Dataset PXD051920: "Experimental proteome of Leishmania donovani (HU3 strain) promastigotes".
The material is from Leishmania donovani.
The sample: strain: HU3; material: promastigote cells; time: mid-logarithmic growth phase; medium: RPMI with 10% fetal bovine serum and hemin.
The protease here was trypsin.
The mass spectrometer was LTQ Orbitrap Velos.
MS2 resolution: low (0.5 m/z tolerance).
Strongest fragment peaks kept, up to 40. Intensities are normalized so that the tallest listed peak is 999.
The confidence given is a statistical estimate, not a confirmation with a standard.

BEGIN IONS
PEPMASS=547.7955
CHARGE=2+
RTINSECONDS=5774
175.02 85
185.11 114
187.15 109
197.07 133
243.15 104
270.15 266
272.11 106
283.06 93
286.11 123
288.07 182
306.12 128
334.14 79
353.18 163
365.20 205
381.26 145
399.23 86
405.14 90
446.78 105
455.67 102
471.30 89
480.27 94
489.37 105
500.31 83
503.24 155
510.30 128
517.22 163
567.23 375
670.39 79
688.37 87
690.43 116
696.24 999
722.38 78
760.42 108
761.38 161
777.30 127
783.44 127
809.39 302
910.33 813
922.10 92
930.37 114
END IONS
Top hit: LATLESDFAK - very high
Calculated monoisotopic mass: 1093.5655 Da | Observed mass: 1093.576 Da | Order not shown by the fragments: L1-A2, F8-K10
Annotated peaks: y6 at 696.24, y8 at 910.33, y5 at 567.23, y7 at 809.39, y3 at 365.20, b4-H2O at 381.26, b5-H2O at 510.30, b3 at 286.11, b2 at 185.11, b9-H2O at 930.37, y8 2+ at 455.67, y4 at 480.27, y7 2+ at 405.14, b4 at 399.23, a5 at 500.31